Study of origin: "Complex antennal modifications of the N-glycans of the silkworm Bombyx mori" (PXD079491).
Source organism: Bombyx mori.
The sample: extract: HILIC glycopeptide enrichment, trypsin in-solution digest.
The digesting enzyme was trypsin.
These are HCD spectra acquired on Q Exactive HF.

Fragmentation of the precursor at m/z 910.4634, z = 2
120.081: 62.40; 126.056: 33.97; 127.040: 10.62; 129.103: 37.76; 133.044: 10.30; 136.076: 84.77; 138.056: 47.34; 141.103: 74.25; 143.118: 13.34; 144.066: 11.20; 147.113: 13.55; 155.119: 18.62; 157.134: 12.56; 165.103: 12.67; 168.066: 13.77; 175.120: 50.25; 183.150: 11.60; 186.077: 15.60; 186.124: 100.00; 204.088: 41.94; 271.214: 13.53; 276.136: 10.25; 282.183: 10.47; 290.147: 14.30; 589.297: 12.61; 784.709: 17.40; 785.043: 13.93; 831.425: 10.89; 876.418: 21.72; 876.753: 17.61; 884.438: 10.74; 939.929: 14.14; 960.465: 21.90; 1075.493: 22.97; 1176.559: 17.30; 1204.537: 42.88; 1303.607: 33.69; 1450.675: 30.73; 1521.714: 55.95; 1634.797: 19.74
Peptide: [Carbamidomethyl]-KLAFVEDELEVAEDR (confidence 70%); alternatively K[Carbamidomethyl]LAFVEDELEVAEDR (confidence 20%)
Organism: Bombyx mori | Observed mass: 1818.912 Da
Fragment matches, taking the likeliest candidate:
F immonium: 120.081
y1+: 175.120
b1+: 186.124
a2+: 271.214
b2-NH3+: 282.183
y2+: 290.147
y5+: 589.297
y7+: 831.425
y8+: 960.465
y9+: 1075.493
y10+: 1204.537
y11+: 1303.607
y12+: 1450.675
y13+: 1521.714
y14+: 1634.797